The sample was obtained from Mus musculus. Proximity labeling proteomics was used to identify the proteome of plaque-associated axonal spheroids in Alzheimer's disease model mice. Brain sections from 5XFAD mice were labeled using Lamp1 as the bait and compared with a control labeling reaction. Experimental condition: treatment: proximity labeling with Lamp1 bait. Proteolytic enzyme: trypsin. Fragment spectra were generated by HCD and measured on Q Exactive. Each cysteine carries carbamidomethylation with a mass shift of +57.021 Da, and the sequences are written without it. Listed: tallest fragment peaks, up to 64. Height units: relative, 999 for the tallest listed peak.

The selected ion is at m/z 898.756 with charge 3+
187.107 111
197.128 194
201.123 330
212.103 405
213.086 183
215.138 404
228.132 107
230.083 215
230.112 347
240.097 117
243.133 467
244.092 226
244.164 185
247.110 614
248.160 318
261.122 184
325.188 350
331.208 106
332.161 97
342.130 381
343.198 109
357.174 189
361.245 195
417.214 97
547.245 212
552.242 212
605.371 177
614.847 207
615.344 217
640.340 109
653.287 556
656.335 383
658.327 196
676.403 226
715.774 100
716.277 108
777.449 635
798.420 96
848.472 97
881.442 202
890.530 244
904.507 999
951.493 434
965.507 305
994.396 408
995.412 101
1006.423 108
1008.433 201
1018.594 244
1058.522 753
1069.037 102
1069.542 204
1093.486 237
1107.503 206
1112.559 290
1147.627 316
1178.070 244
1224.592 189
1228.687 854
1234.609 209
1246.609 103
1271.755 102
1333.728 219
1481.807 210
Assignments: y2 = 248.160; y3 = 361.245; y5 = 605.371; y6 = 676.403; y7 = 777.449; y8 = 890.530; y9 = 1018.594; y10 = 1147.627; y12 = 1333.728; y18^2 = 1069.542; y20^2 = 1224.592; b2 = 247.110; y11-H2O = 1228.687; y11-H2O^2 = 614.847; y11-NH3^2 = 615.344; b11-H2O^2 = 715.774; int(QIT-H2O) = 325.188; int(QIT) = 343.198; int(VEQ) = 357.174; int(ITAM) = 417.214; b11-H2O^2+i = 716.277
Candidate peptides: {"VM(+15.99)YM(+15.99)DEEHFFSVEQITAMLLTK": "almost certain, 99%"}
Chemical formula: C120H184N26O38S3
Calculated mass: 2693.2427 Da
From protein: Heat shock protein 105 kDa (Hsph1, Q61699)
Neutral mass: 2693.246 Da
Order not fixed by the main ion series: V1-M2, Y3-M4, D5-F10, S11-V12, M18-L19, T21-K22